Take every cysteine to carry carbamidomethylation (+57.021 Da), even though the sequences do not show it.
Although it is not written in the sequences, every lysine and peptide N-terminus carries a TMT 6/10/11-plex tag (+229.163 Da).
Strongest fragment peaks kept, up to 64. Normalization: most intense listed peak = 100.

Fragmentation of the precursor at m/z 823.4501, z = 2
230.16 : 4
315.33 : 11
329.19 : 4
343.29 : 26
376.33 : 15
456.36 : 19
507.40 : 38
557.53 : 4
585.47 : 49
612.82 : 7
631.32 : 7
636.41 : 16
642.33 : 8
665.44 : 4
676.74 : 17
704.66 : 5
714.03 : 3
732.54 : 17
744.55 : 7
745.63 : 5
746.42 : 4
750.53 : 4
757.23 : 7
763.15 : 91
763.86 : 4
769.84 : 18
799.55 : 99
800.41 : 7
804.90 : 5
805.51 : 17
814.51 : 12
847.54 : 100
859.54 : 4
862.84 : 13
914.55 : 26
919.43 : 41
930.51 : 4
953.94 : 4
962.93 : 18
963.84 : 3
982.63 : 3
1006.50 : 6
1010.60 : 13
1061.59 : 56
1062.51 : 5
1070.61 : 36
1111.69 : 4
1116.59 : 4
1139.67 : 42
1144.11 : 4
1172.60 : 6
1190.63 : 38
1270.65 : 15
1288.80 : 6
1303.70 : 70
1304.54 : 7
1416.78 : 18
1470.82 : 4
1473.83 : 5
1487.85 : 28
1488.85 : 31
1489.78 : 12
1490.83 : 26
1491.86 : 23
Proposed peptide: ILEFDYEMK
Reliability: almost certain
Not ruled out: none in contention
Error: +1.1 ppm | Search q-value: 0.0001 | From protein: Sister chromatid cohesion protein DCC1 (DSCC1, Q9BVC3) | Protein positions: 197-205 | Measured neutral mass: 1644.886 Da
Assigned peaks:
315.33	a1
343.29	b1
376.33	y1
456.36	b2
507.40	y2
557.53	a3
585.47	b3
636.41	y3
732.54	b4
799.55	y4
800.41	y4 iso1
814.51	parent-H2O²⁺
847.54	b5
914.55	y5
982.63	a6
1010.60	b6
1061.59	y6
1062.51	y6 iso1
1111.69	a7
1139.67	b7
1172.60	y7-H2O
1190.63	y7
1270.65	b8
1303.70	y8
1304.54	y8 iso1

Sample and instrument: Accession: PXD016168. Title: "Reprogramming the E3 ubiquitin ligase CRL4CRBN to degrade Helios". Organism of origin: Homo sapiens. Sample details: run type: fraction series; strain: Jurkat; material: cells; health: T-cell acute lymphoblastic leukemia cell line; time: 4 hours; tmt channels: vehicle (DMSO) x3, ALV1 1 µM, ALV2 1 µM; fraction: 12. The digest was prepared with trypsin. Tandem mass spectra were obtained on Orbitrap Fusion Lumos by means of CID fragmentation. Expect fragment mass errors of up to 0.5 m/z.